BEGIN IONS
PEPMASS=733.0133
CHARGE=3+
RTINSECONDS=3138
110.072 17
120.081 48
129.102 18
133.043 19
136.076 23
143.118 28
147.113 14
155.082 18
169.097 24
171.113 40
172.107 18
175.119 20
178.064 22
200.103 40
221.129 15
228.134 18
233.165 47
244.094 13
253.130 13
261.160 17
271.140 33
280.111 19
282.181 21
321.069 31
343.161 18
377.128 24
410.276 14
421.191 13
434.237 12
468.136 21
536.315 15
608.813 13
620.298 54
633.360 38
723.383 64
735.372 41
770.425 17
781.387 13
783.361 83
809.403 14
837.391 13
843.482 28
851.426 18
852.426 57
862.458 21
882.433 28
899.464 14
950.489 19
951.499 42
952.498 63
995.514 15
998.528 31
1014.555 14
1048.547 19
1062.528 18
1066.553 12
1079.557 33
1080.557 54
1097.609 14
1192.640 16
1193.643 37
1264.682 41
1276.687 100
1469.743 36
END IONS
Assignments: 147.113 y1 +K | 536.315 y4 +EFL | 633.360 y5 +P | 770.425 y6 +H | 899.464 y7 +E | 998.528 y8 +V | 1097.609 y9 +V | 1469.743 y13 | 735.372 y13++ | 261.160 b2 +LF | 421.191 b3 +C[+57.0215] | 129.102 y1-H2O | 882.433 y7-NH3 | 1080.557 y9-NH3 | 233.165 a2 | 468.136 internal-FC[+57.0215]C[+57.0215] | 110.072 imm H | 120.081 imm F | 133.043 imm C(cam)
Candidate: LFC[+57.0215]C[+57.0215]FPGSMVVEHPEFLK (confidence 99%)
Mods: carbamidomethylation on C3 and carbamidomethylation on C4 | Backbone bonds with an ion: 10 of 17 | From protein: Gelsolin (GSN, A0A3Q1MIW2) | Location: 4-21 | Taxon: Bos taurus | Residues whose order the peaks leave open: L1-F2, C4-F5, P6-M9, E15-L17
Likely co-fragmented peptide: AVVQDPALKPLALVYGEATSR/3 at m/z 733.41, with 171.113 b2 | 175.119 y1 | 434.237 y4 | 620.298 y6 | 783.361 y7 | 995.514 y9 | 1066.553 y10 | 1276.687 y12

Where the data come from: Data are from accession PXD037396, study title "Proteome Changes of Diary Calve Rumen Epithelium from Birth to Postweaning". The sample was sourced from Bos taurus. The sample: strain: Holstein; material: rumen epithelium. The proteins were cleaved with trypsin. Acquisition: HCD on Q Exactive HF.